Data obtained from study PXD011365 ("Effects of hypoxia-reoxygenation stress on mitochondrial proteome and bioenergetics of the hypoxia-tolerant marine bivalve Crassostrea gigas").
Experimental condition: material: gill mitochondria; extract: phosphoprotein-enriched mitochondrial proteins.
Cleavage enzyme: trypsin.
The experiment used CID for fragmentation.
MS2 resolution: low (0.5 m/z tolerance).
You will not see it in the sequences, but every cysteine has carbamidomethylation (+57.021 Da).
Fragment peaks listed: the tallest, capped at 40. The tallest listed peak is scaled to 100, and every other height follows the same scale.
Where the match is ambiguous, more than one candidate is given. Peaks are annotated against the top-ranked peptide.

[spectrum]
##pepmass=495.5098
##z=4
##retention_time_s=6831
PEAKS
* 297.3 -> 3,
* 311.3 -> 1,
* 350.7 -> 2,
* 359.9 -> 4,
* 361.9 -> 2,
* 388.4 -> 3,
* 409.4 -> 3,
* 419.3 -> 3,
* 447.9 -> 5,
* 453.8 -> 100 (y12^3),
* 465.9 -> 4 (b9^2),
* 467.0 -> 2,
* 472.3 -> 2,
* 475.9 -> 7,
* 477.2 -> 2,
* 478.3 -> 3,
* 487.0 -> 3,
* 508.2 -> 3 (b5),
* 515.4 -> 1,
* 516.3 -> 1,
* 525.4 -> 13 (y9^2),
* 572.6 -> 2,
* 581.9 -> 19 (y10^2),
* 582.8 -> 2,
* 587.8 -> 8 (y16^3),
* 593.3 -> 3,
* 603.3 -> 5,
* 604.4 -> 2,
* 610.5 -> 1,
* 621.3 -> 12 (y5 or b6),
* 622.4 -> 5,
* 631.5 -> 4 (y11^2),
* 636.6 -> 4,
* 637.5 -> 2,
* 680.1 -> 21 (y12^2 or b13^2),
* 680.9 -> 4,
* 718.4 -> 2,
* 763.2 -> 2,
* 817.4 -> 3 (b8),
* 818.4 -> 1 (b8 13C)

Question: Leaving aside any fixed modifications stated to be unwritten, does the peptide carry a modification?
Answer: Nope.

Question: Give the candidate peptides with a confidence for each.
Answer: FAMTGIPVLVLDTGDHHR, almost certain